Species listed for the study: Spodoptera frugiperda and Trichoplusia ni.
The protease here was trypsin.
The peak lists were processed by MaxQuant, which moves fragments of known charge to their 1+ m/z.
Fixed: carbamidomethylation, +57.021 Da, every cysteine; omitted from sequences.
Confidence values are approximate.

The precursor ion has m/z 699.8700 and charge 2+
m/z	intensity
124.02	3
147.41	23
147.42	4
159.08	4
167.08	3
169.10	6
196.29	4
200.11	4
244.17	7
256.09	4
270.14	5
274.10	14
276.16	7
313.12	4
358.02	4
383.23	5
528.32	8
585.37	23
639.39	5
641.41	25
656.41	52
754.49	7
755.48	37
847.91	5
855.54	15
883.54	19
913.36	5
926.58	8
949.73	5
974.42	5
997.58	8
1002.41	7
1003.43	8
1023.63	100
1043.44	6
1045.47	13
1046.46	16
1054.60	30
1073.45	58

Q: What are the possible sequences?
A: SADAGNQVAPLVTR - 99%

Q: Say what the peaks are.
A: 159.08 b(2), 256.09 b(3)-H2O, 274.10 b(3), 276.16 y(2), 585.37 y(5), 639.39 y(6)-NH3, 656.41 y(6), 755.48 y(7), 883.54 y(8), 997.58 y(9), 1054.60 y(10)

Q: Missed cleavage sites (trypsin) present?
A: Zero missed sites.

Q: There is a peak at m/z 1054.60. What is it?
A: The signal at m/z 1054.60 corresponds to y(10), namely the last 10 residues (GNQVAPLVTR), charge 1+.

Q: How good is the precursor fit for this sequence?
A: Computed m/z 699.8704, giving -0.6 ppm error.